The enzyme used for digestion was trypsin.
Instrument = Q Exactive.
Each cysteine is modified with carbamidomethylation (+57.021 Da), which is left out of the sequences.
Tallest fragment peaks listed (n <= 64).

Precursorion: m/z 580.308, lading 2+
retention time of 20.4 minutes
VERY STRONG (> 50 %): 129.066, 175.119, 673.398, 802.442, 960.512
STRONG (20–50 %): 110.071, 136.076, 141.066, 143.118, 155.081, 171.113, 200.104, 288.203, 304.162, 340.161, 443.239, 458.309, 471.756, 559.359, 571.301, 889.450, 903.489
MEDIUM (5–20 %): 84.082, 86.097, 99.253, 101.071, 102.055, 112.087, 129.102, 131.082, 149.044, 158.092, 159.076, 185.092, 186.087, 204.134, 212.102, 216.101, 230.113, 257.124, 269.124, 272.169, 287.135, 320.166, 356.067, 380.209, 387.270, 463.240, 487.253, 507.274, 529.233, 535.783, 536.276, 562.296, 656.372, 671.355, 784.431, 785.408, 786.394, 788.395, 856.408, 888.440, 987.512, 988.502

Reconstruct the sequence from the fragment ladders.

For precursor m/z 580.308 and charge 2+: neutral mass 1158.601 Da.

y series, reading in from the C-terminus, initial value water plus a proton (19.018):
y1 175.119: +156.101 = R
y2 288.203: +113.084 = L/I
y3 387.270: +99.067 = V
y4 458.309: +71.039 = A
y5 559.359: +101.050 = T
y6 673.398: +114.039 = N
y7 802.442: +129.044 = E
y8 903.489: +101.047 = T
y9 960.512: +57.023 = G
From: last y ion; to: whole peptide (MH+); difference: 199.10 = possibly A + Q (order not shown)

b series, reading in from the N-terminus, initial value a proton (1.007):
b 129.066: +128.059 = possibly Q, or A + G (order not shown)
b 200.104: +71.038 = A
b 257.124: +57.020 = G

Partial sequence: {128.059}AGTENTAVLR. Read L as L or I.

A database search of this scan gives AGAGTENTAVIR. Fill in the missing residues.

The gap of 128.059 is AG, calculated 128.059.
Peptide mass: 1158.599 Da (calculated).

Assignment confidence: 0.99
Assignments: L/I immonium (86.10), a2 (101.07), E immonium (102.06), R-NH3 immonium (112.09), b2 (129.07), int(GT-CO) (131.08), int(GT-H2O) (141.07), int(AV-CO) (143.12), y1-NH3 (158.09), int(GT) (159.08), int(AV) (171.11), y1 (175.12), int(GAG) (186.09), b3 (200.10), int(AGT-H2O) (212.10), int(AGT) (230.11), b4 (257.12), int(NTA-H2O) (269.12), int(NTA) (287.14), y2 (288.20), b5-H2O (340.16), y3 (387.27), y8-H2O++ (443.24), y4 (458.31), y9-H2O++ (471.76), y10-H2O++ (507.27), y11-H2O++ (535.78), y11-NH3++ (536.28), y5 (559.36), precursor-H2O++ (571.30), y6-NH3 (656.37), y6 (673.40), y7-H2O (784.43), y7 (802.44), y8 (903.49), y9 (960.51)